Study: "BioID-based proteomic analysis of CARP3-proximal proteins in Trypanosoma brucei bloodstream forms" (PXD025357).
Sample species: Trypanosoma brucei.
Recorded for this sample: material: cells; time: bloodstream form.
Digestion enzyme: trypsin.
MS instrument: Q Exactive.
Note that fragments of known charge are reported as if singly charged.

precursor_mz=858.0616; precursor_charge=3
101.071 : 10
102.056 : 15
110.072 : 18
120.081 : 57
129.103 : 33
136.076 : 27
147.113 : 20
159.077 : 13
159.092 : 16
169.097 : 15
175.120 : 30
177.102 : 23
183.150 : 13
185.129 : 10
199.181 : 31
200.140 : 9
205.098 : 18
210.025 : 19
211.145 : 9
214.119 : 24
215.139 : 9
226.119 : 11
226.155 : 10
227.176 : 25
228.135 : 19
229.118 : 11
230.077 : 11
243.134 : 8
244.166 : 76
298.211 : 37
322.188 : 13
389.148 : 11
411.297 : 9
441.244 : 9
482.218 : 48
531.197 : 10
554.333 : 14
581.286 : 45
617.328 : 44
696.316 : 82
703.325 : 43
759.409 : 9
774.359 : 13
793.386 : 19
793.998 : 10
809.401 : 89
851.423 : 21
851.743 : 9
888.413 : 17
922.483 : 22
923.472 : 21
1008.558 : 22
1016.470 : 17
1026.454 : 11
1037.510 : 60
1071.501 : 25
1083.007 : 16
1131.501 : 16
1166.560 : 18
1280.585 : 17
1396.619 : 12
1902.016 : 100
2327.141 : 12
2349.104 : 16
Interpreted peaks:
m/z 147.113: y_1
m/z 244.166: y_2
m/z 703.325: y_7
m/z 774.359: y_8
m/z 888.413: y_9
m/z 1016.470: y_11
m/z 1131.501: y_12
m/z 226.119: b_3
m/z 129.103: y_1-H2O
m/z 226.155: y_2-H2O
m/z 101.071: a_2
m/z 102.056: imm. E
Sequence: GAPLTEELC(+57.02)VEIEDGANAGSEADPK (prob. 90%)
Modifications: carbamidomethylation on C9
Calculated mass: 2571.1646 Da
Mass error: -0.6 ppm
Backbone bonds with an ion: 8 of 24
Taxon: Trypanosoma brucei
Precursor neutral mass: 2571.163 Da
Order not shown by the fragments: G1-P3, L4-E13, G15-A16, G19-D23